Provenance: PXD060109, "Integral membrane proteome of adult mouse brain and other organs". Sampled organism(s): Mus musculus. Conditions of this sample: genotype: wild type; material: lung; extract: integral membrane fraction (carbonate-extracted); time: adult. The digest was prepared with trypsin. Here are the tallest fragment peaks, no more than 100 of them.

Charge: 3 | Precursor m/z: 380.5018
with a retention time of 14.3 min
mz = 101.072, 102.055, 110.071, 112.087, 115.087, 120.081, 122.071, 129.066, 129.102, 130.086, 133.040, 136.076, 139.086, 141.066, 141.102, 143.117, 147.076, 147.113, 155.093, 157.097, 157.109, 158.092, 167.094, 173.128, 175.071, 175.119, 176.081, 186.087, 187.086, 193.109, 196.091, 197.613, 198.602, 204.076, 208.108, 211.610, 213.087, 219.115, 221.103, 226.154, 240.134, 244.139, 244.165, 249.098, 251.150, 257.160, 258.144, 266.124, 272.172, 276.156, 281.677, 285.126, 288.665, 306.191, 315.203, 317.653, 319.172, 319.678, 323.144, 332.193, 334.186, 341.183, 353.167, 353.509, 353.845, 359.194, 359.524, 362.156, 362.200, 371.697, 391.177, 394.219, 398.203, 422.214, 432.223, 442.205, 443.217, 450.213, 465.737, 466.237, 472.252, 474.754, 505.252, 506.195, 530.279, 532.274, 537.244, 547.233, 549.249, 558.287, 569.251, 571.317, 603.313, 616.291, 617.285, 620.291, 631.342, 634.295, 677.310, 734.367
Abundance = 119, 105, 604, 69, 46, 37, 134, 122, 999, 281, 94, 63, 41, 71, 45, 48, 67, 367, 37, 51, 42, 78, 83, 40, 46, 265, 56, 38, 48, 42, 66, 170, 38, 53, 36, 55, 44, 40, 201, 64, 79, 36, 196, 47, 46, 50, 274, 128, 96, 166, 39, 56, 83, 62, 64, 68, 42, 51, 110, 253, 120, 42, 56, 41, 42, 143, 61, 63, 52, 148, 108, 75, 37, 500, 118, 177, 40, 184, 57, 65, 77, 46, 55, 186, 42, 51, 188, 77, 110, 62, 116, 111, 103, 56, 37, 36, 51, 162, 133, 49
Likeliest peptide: RSM(+15.99)DPSC(+71.04)TR
Confidence in the match: 40%
Neutral mass: 1138.484 Da
Fragment assignments: y1 175.12, y3 450.21, y4 537.24, y5 634.30, y5++ 317.65, b2 244.14, b3 391.18, b3++ 196.09, b4 506.20, y1-H2O 157.11, y1-NH3 158.09, y5-H2O 616.29, b3-H2O++ 187.09, b4-CH4SO 442.21, immonium R-NH3 112.09